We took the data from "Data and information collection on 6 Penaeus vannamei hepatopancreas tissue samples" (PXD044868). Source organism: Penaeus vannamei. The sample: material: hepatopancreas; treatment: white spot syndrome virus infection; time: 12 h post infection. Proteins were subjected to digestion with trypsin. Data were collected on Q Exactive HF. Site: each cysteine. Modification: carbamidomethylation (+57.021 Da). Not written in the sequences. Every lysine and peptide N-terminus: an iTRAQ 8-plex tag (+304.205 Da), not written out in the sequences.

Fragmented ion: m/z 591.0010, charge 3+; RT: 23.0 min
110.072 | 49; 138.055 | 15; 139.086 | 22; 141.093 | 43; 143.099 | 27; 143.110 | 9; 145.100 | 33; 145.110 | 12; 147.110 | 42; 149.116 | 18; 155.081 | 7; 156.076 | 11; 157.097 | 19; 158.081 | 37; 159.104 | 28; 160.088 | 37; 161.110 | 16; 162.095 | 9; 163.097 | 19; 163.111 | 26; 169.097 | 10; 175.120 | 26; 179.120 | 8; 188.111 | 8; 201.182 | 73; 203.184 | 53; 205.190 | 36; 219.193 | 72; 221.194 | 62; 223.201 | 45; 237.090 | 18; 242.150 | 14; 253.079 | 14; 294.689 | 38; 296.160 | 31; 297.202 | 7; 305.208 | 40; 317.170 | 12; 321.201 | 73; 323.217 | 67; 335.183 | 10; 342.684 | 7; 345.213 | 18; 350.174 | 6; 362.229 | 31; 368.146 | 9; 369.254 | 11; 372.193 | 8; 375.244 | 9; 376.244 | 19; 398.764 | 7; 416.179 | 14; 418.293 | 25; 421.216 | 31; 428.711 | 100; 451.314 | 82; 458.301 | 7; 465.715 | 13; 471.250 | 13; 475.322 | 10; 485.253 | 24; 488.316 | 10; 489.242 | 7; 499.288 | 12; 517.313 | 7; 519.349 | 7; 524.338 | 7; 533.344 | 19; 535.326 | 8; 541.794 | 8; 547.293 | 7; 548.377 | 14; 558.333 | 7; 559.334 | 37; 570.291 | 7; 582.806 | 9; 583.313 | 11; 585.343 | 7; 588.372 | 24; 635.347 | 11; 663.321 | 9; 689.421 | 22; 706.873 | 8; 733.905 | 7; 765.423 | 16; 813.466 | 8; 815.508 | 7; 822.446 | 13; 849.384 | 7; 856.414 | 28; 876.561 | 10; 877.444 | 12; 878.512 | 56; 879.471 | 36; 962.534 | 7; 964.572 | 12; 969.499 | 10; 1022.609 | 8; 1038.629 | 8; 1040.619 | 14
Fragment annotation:
imm H: 110.072
y2²⁺: 294.689
intact tag: 305.208
b5²⁺: 342.684
y3²⁺: 345.213
b1: 362.229
b7²⁺: 428.711
y1: 451.314
y5²⁺: 458.301
b8²⁺: 485.253
b2: 499.288
b9²⁺: 541.794
b10-H2O²⁺: 583.313
y2: 588.372
y3: 689.421
b7: 856.414
b8: 969.499
Match: GHGGAGDILTHK - 0.90
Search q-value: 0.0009; Precursor neutral mass: 1769.981 Da; Order taken from the database: G3-A5, G6-D7